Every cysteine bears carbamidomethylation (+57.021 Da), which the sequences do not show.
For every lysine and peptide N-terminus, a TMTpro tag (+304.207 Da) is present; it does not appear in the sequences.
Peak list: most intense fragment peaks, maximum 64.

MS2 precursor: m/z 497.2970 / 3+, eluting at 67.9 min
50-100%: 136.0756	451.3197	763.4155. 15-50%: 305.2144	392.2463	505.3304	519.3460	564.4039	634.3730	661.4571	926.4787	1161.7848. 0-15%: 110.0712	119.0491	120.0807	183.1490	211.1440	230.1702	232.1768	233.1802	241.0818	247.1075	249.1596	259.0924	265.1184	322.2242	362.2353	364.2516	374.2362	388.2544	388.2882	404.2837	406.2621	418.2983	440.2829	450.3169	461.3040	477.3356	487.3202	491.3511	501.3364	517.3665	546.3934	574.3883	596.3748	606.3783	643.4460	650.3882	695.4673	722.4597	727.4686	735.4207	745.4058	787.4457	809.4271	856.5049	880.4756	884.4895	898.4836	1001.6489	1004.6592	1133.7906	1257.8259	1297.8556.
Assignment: SIEEYLK
Estimated confidence: 0.85
Close rivals: SLEEYIK (0.10)
Mass alone cannot separate the I and L versions.
PTMs: only the fixed ones; Calculated mass: 1488.8685 Da; Order not fixed by the main ion series: none
Peak identities, assuming the first: 136.08 (immonium Y) | 451.32 (y_1) | 763.42 (b_4) | 564.40 (y_2) | 634.37 (b_3) | 505.33 (b_2) | 392.25 (b_1) | 926.48 (b_5) | 305.21 (cleaved tag) | 735.42 (a_4) | 727.47 (y_3) | 898.48 (a_5) | 606.38 (a_3) | 477.34 (a_2) | 487.32 (b_2-H2O) | 745.41 (b_4-H2O) | 241.08 (int(EE-H2O)) | 259.09 (int(EE)) | 856.50 (y_4) | 364.25 (a_1) | 546.39 (y_2-H2O)

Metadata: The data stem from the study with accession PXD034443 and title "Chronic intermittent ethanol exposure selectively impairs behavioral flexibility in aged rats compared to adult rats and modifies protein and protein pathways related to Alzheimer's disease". The sample was taken from Rattus norvegicus. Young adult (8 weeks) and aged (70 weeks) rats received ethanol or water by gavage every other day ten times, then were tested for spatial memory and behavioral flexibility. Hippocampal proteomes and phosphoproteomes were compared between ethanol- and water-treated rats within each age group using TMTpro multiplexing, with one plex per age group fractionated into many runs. Digestion enzyme: trypsin. What were the spectra measured on? Q Exactive HF.